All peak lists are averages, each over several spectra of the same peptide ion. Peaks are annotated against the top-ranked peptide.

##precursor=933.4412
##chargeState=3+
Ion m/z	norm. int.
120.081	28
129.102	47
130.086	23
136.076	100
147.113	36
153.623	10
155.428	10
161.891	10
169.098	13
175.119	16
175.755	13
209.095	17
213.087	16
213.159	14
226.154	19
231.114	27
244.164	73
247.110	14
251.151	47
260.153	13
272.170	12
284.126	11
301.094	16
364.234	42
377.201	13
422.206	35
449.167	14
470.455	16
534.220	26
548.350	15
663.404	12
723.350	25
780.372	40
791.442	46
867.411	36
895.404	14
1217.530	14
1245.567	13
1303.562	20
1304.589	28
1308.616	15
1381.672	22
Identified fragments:
147.113	y1 +K
422.206	y4 +SGM
723.350	y7 +PGF
780.372	y8 +G
867.411	y9 +S
1217.530	y12 +ASY[+28.9902]
251.151	b2 +LH
364.234	b3 +L
548.350	b5 +IA
791.442	b7 +NE
1381.672	b13
129.102	y1-H2O
130.086	y1-NH3
284.126	internal-EPG
534.220	internal-PGTYD
120.081	immonium F
136.076	immonium Y
Proposed sequence: LHLIANEPGTYDGISASY[+28.9902]SGPGFSGMK (prob. 90%)
Elemental formula: C123H184N32O41S; Source protein: Cytochrome bo(3) ubiquinol oxidase subunit 2 (cyoA, P0ABJ1); Location: 193-219; Species: Escherichia coli; Order not fixed by the main ion series: L1-H2, I4-A5, N6-E7, P8-G13, I14-S15, A16-Y18, P21-F23, S24-M26

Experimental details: Sample origin: Escherichia coli. The peptide ions were fragmented by HCD.